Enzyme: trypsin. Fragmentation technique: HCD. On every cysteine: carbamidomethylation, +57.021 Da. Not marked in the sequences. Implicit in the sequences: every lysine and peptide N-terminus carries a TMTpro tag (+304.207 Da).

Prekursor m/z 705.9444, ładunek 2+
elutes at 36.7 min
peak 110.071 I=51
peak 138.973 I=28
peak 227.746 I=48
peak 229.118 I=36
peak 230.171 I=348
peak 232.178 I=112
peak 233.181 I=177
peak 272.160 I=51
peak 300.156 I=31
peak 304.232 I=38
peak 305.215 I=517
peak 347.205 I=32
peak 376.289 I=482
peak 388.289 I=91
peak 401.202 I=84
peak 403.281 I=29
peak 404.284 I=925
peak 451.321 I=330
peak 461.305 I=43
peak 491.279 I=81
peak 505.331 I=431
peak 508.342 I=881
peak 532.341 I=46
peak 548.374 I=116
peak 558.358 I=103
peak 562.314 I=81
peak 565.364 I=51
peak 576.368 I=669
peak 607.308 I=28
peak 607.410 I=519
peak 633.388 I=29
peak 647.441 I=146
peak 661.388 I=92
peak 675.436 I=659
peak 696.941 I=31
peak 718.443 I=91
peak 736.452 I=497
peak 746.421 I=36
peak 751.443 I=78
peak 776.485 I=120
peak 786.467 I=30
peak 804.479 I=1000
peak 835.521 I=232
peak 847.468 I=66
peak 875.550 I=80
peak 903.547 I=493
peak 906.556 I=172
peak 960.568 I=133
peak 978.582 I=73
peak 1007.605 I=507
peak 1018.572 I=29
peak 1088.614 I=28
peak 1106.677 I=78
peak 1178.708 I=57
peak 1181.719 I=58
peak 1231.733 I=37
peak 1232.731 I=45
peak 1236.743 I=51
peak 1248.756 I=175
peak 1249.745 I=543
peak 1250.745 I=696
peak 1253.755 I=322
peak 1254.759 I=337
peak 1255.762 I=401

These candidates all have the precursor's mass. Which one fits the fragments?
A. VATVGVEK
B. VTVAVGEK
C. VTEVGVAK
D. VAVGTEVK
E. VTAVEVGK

E, that is, VTAVEVGK.

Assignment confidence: very strong, 99%
Fragment assignments: [(229.118, "int VE"), (272.160, "int TAV"), (300.156, "int AVE"), (305.215, "whole tag"), (376.289, "a1+"), (401.202, "int TAVE"), (404.284, "b1+"), (451.321, "y1+"), (505.331, "b2+"), (508.342, "y2+"), (548.374, "a3+"), (558.358, "b3-H2O+"), (576.368, "b3+"), (607.410, "y3+"), (647.441, "a4+"), (675.436, "b4+"), (696.941, "p-H2O++"), (718.443, "y4-H2O+"), (736.452, "y4+"), (776.485, "a5+"), (786.467, "b5-H2O+"), (804.479, "b5+"), (835.521, "y5+"), (875.550, "a6+"), (903.547, "b6+"), (906.556, "y6+"), (960.568, "b7+"), (1007.605, "y7+")]